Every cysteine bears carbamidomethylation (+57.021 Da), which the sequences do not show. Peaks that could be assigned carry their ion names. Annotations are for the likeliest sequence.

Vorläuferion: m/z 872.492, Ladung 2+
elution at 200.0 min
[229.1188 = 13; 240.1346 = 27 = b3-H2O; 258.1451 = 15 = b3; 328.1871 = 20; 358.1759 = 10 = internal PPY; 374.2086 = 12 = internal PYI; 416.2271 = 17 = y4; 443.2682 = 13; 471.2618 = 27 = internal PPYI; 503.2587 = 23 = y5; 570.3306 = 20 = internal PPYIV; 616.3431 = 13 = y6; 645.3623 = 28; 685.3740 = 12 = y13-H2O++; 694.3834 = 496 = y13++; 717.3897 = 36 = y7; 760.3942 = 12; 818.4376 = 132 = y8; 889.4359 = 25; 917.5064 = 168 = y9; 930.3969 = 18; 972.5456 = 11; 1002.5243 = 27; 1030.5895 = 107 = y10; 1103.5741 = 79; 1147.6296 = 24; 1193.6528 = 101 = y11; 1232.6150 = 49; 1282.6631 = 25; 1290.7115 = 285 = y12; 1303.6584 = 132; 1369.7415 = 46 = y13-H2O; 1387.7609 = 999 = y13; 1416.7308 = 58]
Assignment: GLSVPPYIVTTLSPGSR (prob. 0.99)
PTMs: none
Theoretical neutral mass: 1742.9567 Da
Explained intensity: 83%
Bonds covered: 11 of 16
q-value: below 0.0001
Source protein: aconitate hydratase (BN1205_067770, B9Q836)
Position in protein: 618-634
Species: Toxoplasma gondii
Measured neutral mass: 1742.969 Da
Order taken from the database: G1-S3, P14-R17

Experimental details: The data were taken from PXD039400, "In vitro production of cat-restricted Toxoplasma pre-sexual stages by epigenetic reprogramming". The study covers Homo sapiens and Toxoplasma gondii RH. Sample conditions: strain: RH AP2XII-1 mAID / AP2XI-2 mAID; material: infected human foreskin fibroblast cells; genotype: AP2XII-1 and AP2XI-2 conditional double knockdown (auxin-inducible degron); treatment: indole-3-acetic acid (AP2 depletion); time: 48 h; medium: DMEM with 10% fetal bovine serum. The enzyme used for digestion was trypsin. Analysis was carried out on Q Exactive HF.